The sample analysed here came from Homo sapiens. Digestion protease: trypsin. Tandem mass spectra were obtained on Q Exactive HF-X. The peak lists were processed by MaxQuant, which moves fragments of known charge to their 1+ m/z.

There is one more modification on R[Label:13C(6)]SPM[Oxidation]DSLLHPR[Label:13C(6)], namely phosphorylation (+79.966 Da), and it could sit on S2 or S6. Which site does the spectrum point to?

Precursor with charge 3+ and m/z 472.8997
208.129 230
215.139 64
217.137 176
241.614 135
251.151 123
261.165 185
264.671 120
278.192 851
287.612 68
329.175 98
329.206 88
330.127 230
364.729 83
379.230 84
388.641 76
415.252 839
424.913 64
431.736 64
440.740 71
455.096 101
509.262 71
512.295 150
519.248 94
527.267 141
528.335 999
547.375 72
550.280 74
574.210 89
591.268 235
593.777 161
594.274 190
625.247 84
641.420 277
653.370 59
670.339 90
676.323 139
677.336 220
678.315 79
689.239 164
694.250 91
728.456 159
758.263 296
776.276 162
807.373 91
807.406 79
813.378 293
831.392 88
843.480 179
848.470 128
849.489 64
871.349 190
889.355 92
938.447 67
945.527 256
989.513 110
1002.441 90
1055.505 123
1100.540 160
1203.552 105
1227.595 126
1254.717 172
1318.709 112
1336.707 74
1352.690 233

Ion(s) b2 at 330.127, b5 at 689.239 and y7 at 843.480: match for S2, no match for S6. With the modification at S2, the peptide reads R[Label:13C(6)]S[Phospho]PM[Oxidation]DSLLHPR[Label:13C(6)].

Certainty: almost certain, 99%
Fragment annotation: 208.129: y3^2+, 251.151: int. LH, 261.165: y2-17, 264.671: y4^2+, 278.192: y2, 287.612: b4^2+, 329.206: b3-98, 330.127: b2, 364.729: y6^2+, 388.641: b6^2+, 415.252: y3, 528.335: y4, 574.210: b4, 591.268: b5-98, 625.247: b5-64, 641.420: y5, 689.239: b5, 728.456: y6, 758.263: b6-18, 776.276: b6, 843.480: y7, 871.349: b7-18, 889.355: b7, 938.447: b8-64, 1002.441: b8